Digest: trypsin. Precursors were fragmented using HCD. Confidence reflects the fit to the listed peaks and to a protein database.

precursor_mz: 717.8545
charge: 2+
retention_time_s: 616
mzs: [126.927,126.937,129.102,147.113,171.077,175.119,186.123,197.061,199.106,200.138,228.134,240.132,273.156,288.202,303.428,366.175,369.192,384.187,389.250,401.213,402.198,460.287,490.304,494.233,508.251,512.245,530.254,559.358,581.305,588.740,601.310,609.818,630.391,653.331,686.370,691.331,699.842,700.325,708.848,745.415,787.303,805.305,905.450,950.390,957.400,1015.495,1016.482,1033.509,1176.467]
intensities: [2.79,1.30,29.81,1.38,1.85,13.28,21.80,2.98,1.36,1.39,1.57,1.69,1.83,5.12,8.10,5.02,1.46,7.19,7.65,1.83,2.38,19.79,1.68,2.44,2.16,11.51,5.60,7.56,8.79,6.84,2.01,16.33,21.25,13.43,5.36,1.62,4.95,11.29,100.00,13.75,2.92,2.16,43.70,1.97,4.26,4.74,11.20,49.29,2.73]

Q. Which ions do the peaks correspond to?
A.
175.119  y1
288.202  y2
389.250  y3
460.287  y4
559.358  y5
630.391  y6
745.415  y7
905.450  y8
1033.509  y9
581.305  y10++
609.818  y11++
653.331  y12++
402.198  b4
530.254  b5
805.305  b7
1015.495  y9-H2O
1016.482  y9-NH3
508.251  y9-H2O++
384.187  b4-H2O
512.245  b5-H2O
787.303  b7-H2O
957.400  b9-H2O
708.848  precursor-H2O++
186.123  internal GK
273.156  internal SGK
401.213  internal SGKQ

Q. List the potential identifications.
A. ESGKQC[Carbamidomethyl]DAVATLR (confidence 99%)